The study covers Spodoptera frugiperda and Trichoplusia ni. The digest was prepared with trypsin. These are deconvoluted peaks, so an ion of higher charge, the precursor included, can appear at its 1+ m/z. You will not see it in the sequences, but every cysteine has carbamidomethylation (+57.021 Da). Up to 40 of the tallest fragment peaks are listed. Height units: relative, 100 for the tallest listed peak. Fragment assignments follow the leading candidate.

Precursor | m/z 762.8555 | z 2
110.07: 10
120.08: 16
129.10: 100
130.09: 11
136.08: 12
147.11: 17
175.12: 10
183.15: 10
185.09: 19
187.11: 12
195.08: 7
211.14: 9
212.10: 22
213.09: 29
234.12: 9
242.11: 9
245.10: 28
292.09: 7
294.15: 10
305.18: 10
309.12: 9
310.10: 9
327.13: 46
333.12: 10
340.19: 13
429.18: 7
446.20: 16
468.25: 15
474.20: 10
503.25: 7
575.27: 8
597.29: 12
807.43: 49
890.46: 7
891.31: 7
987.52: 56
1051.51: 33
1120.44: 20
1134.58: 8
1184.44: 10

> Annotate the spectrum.
147.11 y1 +K
305.18 y3 +SA
468.25 y4 +Y
597.29 y5 +E
807.43 y7 +PI
1051.51 y9 +PM[Oxidation]
213.09 b2 +DP
327.13 b3 +N
474.20 b4 +F
129.10 y1-H2O
130.09 y1-NH3
890.46 y8-CH4SO
987.52 y9-CH4SO
1134.58 y10-CH4SO
195.08 b2-H2O
309.12 b3-H2O
310.10 b3-NH3
185.09 a2
446.20 a4
183.15 internal PI-CO
211.14 internal PI
212.10 internal PN
245.10 internal PM[Oxidation]
340.19 internal PIE
503.25 internal PIEY
120.08 Imm-F
136.08 Imm-Y

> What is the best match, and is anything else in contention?
DPNFPM[Oxidation]PIEYSAK
Chance of being right: 99%
Runners-up: none close